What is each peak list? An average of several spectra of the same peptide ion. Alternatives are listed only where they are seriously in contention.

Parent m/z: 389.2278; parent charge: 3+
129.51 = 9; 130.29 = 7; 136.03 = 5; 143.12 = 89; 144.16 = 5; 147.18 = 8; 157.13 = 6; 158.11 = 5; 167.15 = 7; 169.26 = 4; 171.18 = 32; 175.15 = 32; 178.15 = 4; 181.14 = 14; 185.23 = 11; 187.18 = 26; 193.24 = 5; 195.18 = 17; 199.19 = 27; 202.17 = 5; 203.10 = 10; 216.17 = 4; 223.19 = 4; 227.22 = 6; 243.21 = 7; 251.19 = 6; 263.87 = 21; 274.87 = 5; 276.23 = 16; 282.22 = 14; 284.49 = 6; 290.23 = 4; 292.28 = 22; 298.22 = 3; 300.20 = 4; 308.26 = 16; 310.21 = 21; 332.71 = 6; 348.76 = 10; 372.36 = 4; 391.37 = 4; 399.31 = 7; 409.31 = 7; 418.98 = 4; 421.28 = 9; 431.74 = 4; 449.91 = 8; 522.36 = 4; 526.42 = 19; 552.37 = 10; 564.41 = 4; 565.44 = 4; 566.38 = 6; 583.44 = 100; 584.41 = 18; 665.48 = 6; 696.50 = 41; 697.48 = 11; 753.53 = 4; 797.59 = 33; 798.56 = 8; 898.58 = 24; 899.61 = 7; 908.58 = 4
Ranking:
1) GLPTTIGHLTR: 0.99
Molecular formula: C51H88N16O15
Bonds covered: 7 of 10
Order not shown by the fragments: G1-L2, I6-G7, H8-L9
Matched peaks:
* 143.12 = a2
* 171.18 = b2
* 175.15 = y1
* 185.23 = b4^2
* 195.18 = y3^2 or y5^3
* 263.87 = y4^2
* 276.23 = y2
* 292.28 = y5^2 or b6^2
* 348.76 = y6^2
* 399.31 = y7^2
* 449.91 = y8^2
* 526.42 = y4
* 583.44 = y5 or b6
* 696.50 = y6
* 697.48 = y6 iso1
* 797.59 = y7
* 798.56 = y7 iso1
* 898.58 = y8
* 899.61 = y8 iso1

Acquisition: Source organism: Zea mays. MS2 fragmentation method: HCD. Expect fragment mass errors of up to 0.5 m/z.